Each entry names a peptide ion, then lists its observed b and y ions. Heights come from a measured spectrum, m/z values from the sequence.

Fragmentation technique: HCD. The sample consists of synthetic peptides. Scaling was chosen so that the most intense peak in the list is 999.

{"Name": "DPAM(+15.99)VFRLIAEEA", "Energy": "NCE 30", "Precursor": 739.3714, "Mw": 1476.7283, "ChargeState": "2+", "ions": {"213.0870": [627, "b2"], "219.0975": [534, "y2"], "284.1241": [767, "b3"], "348.1401": [139, "y3"], "401.2269": [93, "y7²⁺"], "417.2024": [720, "b7²⁺"], "419.1772": [186, "y4"], "431.1595": [767, "b4"], "473.7444": [999, "b8²⁺"], "530.2279": [256, "b5"], "565.8050": [558, "b10²⁺"], "630.3263": [418, "b11²⁺"], "677.2963": [116, "b6"], "694.8476": [93, "b12²⁺"], "801.4465": [256, "y7"], "833.3975": [256, "b7"], "946.4815": [697, "b8"], "948.5149": [743, "y8"], "1047.5834": [790, "y9"], "1059.5656": [883, "b9"], "1130.6027": [837, "b10"], "1194.6188": [418, "y10"], "1259.6453": [534, "b11"], "1265.6559": [232, "y11"]}}

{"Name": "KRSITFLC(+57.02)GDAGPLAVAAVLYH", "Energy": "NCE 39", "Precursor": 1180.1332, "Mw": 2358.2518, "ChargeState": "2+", "ions": {"156.0768": [999, "y1"], "285.2033": [30, "b2"], "319.1401": [360, "y2"], "432.2242": [100, "y3"], "485.3195": [30, "b4"], "531.2925": [40, "y4"], "586.3671": [20, "b5"], "602.3297": [20, "y5"], "625.3215": [10, "b11²⁺"], "653.8323": [100, "b12²⁺"], "673.3668": [20, "y6"], "702.3586": [100, "b13²⁺"], "733.4355": [20, "b6"], "758.9007": [140, "b14²⁺"], "794.4193": [320, "b15²⁺"], "843.9534": [120, "b16²⁺"], "846.5196": [70, "b7"], "879.4720": [100, "b17²⁺"], "914.9905": [50, "b18²⁺"], "1178.5986": [200, "b10"], "1249.6357": [20, "b11"], "1306.6572": [70, "b12"]}}

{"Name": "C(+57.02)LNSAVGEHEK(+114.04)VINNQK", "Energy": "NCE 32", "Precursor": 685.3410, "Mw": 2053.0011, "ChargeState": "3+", "ions": {"147.1128": [210, "y1"], "274.1220": [579, "b2"], "275.1714": [100, "y2"], "388.1649": [330, "b3"], "389.2143": [210, "y3"], "503.2572": [410, "y4"], "612.3282": [250, "y9²⁺"], "616.3413": [320, "y5"], "676.8495": [160, "y10²⁺"], "705.3602": [559, "y11²⁺"], "715.4097": [250, "y6"], "754.8944": [509, "y12²⁺"], "790.4130": [410, "y13²⁺"], "833.9290": [639, "y14²⁺"], "890.9504": [999, "y15²⁺"], "947.4925": [200, "y16²⁺"], "957.5476": [180, "y7"], "1086.5902": [240, "y8"], "1409.7131": [110, "y11"]}}

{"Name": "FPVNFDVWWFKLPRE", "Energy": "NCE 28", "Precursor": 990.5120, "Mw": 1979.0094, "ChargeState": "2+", "ions": {"245.1284": [380, "b2"], "304.1616": [30, "y2"], "344.1969": [170, "b3"], "401.2143": [789, "y3"], "458.2398": [260, "b4"], "514.2984": [569, "y4"], "581.3138": [20, "y8²⁺"], "605.3082": [130, "b5"], "630.8480": [40, "y9²⁺"], "642.3933": [240, "y5"], "688.3615": [10, "y10²⁺"], "720.3351": [330, "b6"], "761.8957": [40, "y11²⁺"], "789.4617": [400, "y6"], "818.9172": [400, "y12²⁺"], "819.4036": [330, "b7"], "868.4514": [200, "y13²⁺"], "916.9778": [999, "y14²⁺"], "975.5411": [490, "y7"], "1005.4828": [110, "b8"], "1161.6204": [579, "y8"], "1191.5621": [70, "b9"], "1260.6888": [290, "y9"], "1338.6306": [40, "b10"], "1375.7157": [300, "y10"], "1466.7256": [70, "b11"], "1522.7842": [160, "y11"], "1579.8097": [130, "b12"], "1636.8270": [230, "y12"], "1735.8955": [130, "y13"]}}

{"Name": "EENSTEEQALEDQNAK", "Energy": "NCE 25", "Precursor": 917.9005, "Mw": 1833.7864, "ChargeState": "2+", "ions": {"147.1128": [130, "y1"], "218.1499": [130, "y2"], "259.0925": [160, "b2"], "332.1928": [210, "y3"], "373.1354": [140, "b3"], "460.1674": [120, "b4"], "460.2514": [240, "y4"], "561.2151": [110, "b5"], "575.2784": [589, "y5"], "690.2577": [90, "b6"], "704.3210": [959, "y6"], "731.8364": [50, "y13²⁺"], "788.8579": [280, "y14²⁺"], "817.4050": [859, "y7"], "819.3003": [130, "b7"], "853.3792": [50, "y15²⁺"], "888.4421": [999, "y8"], "947.3589": [140, "b8"], "1016.5007": [629, "y9"], "1018.3960": [230, "b9"], "1131.4800": [170, "b10"], "1145.5433": [789, "y10"], "1260.5226": [90, "b11"], "1274.5859": [689, "y11"], "1375.6335": [400, "y12"], "1462.6656": [210, "y13"], "1503.6082": [30, "b13"], "1576.7085": [80, "y14"], "1617.6511": [30, "b14"], "1688.6882": [40, "b15"]}}